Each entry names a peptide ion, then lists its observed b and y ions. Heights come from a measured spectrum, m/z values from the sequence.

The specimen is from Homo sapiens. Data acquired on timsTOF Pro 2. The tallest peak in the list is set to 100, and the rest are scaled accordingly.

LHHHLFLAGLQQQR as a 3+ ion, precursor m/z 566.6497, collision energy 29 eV
388.209	33 b3
393.214	41 b6++
431.236	58 y3
525.268	100 b4
559.295	17 y4
638.352	44 b5
655.870	36 y11++
672.379	24 y5
729.400	59 y6
785.421	57 b6
800.437	37 y7
898.505	18 b7
913.521	18 y8
1026.563	14 b9
1060.590	27 y9
1139.647	3 b10
1173.674	4 y10

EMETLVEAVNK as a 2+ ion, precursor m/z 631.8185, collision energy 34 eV
261.156	91 y2
390.133	63 b3
431.261	61 y4
491.181	66 b4
560.304	56 y5
659.372	83 y6
772.456	100 y7
873.504	89 y8
903.413	99 b8
1002.547	63 y9

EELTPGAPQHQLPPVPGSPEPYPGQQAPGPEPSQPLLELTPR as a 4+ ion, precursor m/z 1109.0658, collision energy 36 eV
469.787	72 y8++
486.303	56 y4
615.346	51 y5
625.859	93 y11++
728.430	38 y6
738.906	48 y13++
797.915	63 b15++
815.944	39 y15++
851.462	63 y16++
874.952	35 b17++
918.468	56 b18++
938.567	23 y8
1031.516	37 b20++
1056.558	65 y20++
1066.625	14 y9
1153.658	45 y10
1161.574	71 b22++
1186.616	38 y22++
1250.710	53 y11
1302.640	68 b25++
1366.669	100 b26++
1402.188	79 b27++
1420.217	69 y27++
1533.827	17 y14

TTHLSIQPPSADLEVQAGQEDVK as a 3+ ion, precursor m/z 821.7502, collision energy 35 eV
246.181	86 y2
453.246	48 b4
624.815	71 b12++
675.331	79 y6
681.357	48 b13++
746.368	36 y7
781.420	27 b7
795.412	100 b15++
841.915	45 y16++
859.441	25 b16++
874.427	48 y8
973.495	13 y9
1102.537	24 y10
1109.535	33 b21++
1133.595	39 b11

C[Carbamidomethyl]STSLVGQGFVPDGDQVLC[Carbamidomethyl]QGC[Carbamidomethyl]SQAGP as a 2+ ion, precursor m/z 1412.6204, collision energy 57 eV
372.188	92 y4
648.302	74 b6
676.272	71 y7
804.331	100 y8
964.361	93 y9
1077.445	71 y10
1136.541	69 b11

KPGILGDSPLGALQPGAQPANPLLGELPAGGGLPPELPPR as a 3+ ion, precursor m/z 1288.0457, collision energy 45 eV
369.224	100 y3
482.309	78 y4
681.393	76 b7
708.404	54 y6
805.457	79 y7
835.467	84 y17++
850.970	71 b18++
940.536	68 y19++
992.037	75 b21++
1081.602	90 y22++
1153.647	58 b24++
1160.642	16 y12
1219.704	59 b13
1246.679	47 b26++
1257.695	50 y13
1258.187	59 y26++
1303.221	70 b27++
1347.763	84 b14
1444.816	26 b15

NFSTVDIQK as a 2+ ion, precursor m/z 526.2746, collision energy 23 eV
275.171	50 y2
503.282	28 y4
602.351	21 y5
703.398	70 y6
790.430	100 y7
905.436	11 b8
937.499	22 y8